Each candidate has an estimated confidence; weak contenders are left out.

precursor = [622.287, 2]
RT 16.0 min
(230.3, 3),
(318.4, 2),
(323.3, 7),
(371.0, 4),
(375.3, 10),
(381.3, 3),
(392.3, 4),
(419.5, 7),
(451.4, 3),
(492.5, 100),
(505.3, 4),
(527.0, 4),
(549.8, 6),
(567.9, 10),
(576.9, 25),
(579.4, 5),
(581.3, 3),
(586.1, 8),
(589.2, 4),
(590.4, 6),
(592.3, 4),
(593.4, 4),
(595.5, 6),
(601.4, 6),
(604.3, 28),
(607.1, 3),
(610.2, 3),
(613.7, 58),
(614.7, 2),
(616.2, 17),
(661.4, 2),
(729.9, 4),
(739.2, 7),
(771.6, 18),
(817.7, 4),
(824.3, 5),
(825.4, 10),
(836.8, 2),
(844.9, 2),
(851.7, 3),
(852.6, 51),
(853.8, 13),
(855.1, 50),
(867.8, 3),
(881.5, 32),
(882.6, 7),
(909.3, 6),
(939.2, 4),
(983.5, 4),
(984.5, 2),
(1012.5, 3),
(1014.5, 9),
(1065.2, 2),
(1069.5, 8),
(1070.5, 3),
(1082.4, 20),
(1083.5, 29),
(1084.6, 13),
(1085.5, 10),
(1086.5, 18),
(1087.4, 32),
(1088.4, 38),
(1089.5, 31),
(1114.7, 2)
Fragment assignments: y3-NH3 at 375.3 | y3 at 392.3 | b1 at 419.5 | y4 at 505.3 | b2 at 579.4 | p-H2O 2+ at 613.7 | b3 at 739.2 | y6 at 825.4 | b4 at 852.6 | b6 at 1069.5 | b6 isotope at 1070.5
Likeliest peptide: [+304.2071]-NC[+57.0215]C[+57.0215]IGC[+57.0215]R
Conf.: highly likely
Share of listed intensity explained: 21% | Bonds covered: 5 of 6 | Protein match: DNA polymerase delta catalytic subunit (POLD1, P28340) | Precursor neutral mass: 1242.559 Da | Order not shown by the fragments: G5-C6

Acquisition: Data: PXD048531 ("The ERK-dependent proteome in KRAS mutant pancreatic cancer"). The specimen is from Homo sapiens. The sample: material: cultured cells; health: pancreatic ductal adenocarcinoma (KRAS mutant); extract: total peptides (global proteome); multiplexed conditions: SCH772984 1 uM vs vehicle (DMSO), 1 h and 24 h; fraction: 16. Proteins were digested with trypsin. Acquisition: CID on Orbitrap Fusion Lumos. Low-resolution MS/MS; allow 0.5 m/z on fragment masses.